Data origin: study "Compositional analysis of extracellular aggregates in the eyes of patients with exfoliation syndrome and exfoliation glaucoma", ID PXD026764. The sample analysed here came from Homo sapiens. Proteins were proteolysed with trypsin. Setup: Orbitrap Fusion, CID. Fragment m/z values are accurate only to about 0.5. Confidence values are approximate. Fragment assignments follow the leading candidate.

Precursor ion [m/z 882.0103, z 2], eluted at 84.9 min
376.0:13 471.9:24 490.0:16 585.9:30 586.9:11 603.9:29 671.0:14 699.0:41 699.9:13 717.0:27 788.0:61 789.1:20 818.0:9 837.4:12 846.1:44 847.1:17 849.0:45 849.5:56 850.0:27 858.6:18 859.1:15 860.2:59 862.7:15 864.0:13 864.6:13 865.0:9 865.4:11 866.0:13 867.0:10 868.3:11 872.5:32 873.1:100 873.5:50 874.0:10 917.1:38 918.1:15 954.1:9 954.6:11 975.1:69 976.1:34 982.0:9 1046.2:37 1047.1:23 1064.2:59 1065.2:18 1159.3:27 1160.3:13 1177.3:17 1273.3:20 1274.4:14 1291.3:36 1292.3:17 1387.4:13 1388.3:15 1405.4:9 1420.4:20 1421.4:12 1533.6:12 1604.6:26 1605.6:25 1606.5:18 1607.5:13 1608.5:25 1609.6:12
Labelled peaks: y(1) +K[TMT6plex] 376.0, y(2) +N 490.0, y(3) +N 603.9, y(4) +L 717.0, y(5) +A 788.0, y(6) +E 917.1, y(7) +F 1064.2, y(8) +L 1177.3, y(9) +N 1291.3, y(10) +E 1420.4, b(2) +[TMT6plex]-LE 471.9, b(3) +N 585.9, b(4) +L 699.0, b(5) +F 846.1, b(6) +E 975.1, b(7) +A 1046.2, b(8) +L 1159.3, b(9) +N 1273.3, b(10) +N 1387.4, a(4) 671.0, p-H2O 2+ 873.1, p-NH3 2+ 873.5, b(4) isotope 699.9, y(5) isotope 789.1, b(5) isotope 847.1, y(6) isotope 918.1, b(6) isotope 976.1, y(7) isotope 1065.2, y(9) isotope 1292.3, y(10) isotope 1421.4
Sequences that fit:
1. [TMT6plex]-LENLFEALNNK[TMT6plex] (99%)
PTMs: a TMT 6/10/11-plex tag on the N-terminus and a TMT 6/10/11-plex tag on K11; Elemental formula: C74[13C]8H133N17[15N]2O23; Error: +1.7 ppm; Bonds covered: 10 of 10; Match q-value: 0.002; Taxon: Homo sapiens; Measured neutral mass: 1762.006 Da